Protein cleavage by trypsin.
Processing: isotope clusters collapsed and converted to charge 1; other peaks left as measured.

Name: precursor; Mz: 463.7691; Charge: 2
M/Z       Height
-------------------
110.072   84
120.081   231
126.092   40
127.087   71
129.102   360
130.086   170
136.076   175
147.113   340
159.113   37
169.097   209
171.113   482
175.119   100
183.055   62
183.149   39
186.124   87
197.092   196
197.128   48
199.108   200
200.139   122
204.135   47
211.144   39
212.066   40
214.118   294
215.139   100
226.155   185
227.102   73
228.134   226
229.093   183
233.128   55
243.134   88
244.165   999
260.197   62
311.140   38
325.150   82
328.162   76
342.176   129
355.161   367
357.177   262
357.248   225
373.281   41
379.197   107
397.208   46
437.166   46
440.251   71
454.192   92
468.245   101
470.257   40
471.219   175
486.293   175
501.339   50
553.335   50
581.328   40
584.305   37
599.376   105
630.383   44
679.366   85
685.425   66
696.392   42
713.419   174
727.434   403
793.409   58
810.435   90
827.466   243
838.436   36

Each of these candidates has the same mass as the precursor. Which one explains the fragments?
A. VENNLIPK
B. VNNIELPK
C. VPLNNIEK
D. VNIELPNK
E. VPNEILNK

B. Ion types: b and y; matched: 4 for A, 9 for B, 3 for C, 4 for D and 4 for E.

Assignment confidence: secure
Peak identities: y1-H2O = 129.102, y1-NH3 = 130.086, y1 = 147.113, a2 = 186.124, b2-NH3 = 197.092, b2 = 214.118, y2-H2O = 226.155, y2 = 244.165, b3 = 328.162, internal-NNI = 342.176, internal-NIE = 357.177, y3 = 357.248, internal-NNIE = 471.219, y4 = 486.293, y5 = 599.376, y6-NH3 = 696.392, y6 = 713.419, y7-NH3 = 810.435, y7 = 827.466